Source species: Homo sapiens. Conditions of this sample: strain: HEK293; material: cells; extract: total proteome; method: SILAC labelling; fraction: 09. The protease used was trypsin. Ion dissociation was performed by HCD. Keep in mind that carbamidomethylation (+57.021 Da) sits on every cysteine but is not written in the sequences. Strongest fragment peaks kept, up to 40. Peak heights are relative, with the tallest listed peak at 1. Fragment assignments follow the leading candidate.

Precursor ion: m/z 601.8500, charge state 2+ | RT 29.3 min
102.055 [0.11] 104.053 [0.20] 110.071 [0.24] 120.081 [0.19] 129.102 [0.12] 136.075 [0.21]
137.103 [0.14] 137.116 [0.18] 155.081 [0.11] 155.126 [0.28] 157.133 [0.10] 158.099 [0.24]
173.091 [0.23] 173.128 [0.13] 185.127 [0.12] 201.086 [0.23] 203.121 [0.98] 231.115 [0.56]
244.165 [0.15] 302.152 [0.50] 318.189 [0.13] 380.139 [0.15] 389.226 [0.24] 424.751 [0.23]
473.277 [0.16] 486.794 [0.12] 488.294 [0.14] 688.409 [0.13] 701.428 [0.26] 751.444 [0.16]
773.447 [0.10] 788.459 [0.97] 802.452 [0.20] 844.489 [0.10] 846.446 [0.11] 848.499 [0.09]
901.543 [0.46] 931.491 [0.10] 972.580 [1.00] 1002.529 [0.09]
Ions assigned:
| m/z | ion |
|---|---|
| 244.17 | y2 +PK |
| 701.43 | y6 |
| 788.46 | y7 +S |
| 901.54 | y8 +L |
| 972.58 | y9 +A |
| 486.79 | y9(2+) |
| 231.12 | b2 +MV |
| 302.15 | b3 +A |
| 846.45 | b8 |
| 129.10 | y1-18 |
| 203.12 | a2 |
| 157.13 | internal AL-28 |
| 185.13 | internal AL |
| 104.05 | imm(M) |
Ranking: {"MVALSTSRLPK": "99%"}
Formula: C52H95N15O15S
Calculated monoisotopic mass: 1201.6853 Da
Error: +0.1 ppm
Intensity explained: 57%
Protein's organism: Homo sapiens
Order taken from the database: M1-V2, T6-R8, P10-K11